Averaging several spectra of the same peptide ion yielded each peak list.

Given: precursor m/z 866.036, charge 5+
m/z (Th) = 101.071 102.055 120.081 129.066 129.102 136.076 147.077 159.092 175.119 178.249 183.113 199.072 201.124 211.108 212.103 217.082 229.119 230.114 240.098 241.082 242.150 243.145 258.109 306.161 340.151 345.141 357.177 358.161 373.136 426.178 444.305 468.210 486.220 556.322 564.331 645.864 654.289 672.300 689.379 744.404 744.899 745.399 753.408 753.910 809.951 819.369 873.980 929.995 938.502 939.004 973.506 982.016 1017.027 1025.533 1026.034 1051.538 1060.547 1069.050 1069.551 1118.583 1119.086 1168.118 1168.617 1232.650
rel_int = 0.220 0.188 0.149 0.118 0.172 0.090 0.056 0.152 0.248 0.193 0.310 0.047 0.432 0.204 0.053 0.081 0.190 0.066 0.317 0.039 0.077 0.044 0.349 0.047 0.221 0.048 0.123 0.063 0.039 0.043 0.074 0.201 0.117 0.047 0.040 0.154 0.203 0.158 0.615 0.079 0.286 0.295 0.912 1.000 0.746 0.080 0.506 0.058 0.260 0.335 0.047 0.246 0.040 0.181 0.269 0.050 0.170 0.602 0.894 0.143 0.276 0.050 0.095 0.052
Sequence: EVEQWFTTQTEELNKQVVSSSEQLQSYQAEIIELRR
Posterior probability: 99%
Molecular formula: C188H297N51O66
Monoisotopic mass: 4325.1452 Da
Intensity explained: 91%
Backbone bonds with an ion: 19 of 35
Protein's organism: Homo sapiens
Peak assignments:
m/z 175.119: y1
m/z 444.305: y3
m/z 564.331: y9^2
m/z 645.864: y10^2
m/z 689.379: y11^2
m/z 753.408: y12^2
m/z 809.951: y13^2
m/z 873.980: y14^2
m/z 938.502: y15^2
m/z 982.016: y16^2
m/z 1025.533: y17^2
m/z 1069.050: y18^2
m/z 1118.583: y19^2
m/z 1168.118: y20^2
m/z 229.119: b2
m/z 358.161: b3
m/z 486.220: b4
m/z 672.300: b5
m/z 819.369: b6
m/z 556.322: y4-17
m/z 744.404: y12-18^2
m/z 744.899: y12-17^2
m/z 929.995: y15-17^2
m/z 973.506: y16-17^2
m/z 1017.027: y17-17^2
m/z 211.108: b2-18
m/z 340.151: b3-18
m/z 468.210: b4-18
m/z 654.289: b5-18
m/z 102.055: a1
m/z 201.124: a2
m/z 199.072: internal SE-18
m/z 212.103: internal TQ-18
m/z 217.082: internal SE
m/z 230.114: internal TQ
m/z 240.098: internal EQ-18
m/z 242.150: internal QL
m/z 243.145: internal NK
m/z 258.109: internal EQ
m/z 345.141: internal SEQ
m/z 357.177: internal VEQ
m/z 101.071: imm(Q)
m/z 120.081: imm(F)
m/z 136.076: imm(Y)
m/z 159.092: imm(W)
m/z 745.399: y12-17^2 isotope
m/z 753.910: y12^2 isotope
m/z 939.004: y15^2 isotope
m/z 1026.034: y17^2 isotope
m/z 1069.551: y18^2 isotope
m/z 1119.086: y19^2 isotope
m/z 1168.617: y20^2 isotope

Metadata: The sample was prepared from Homo sapiens. How were the ions fragmented? By HCD.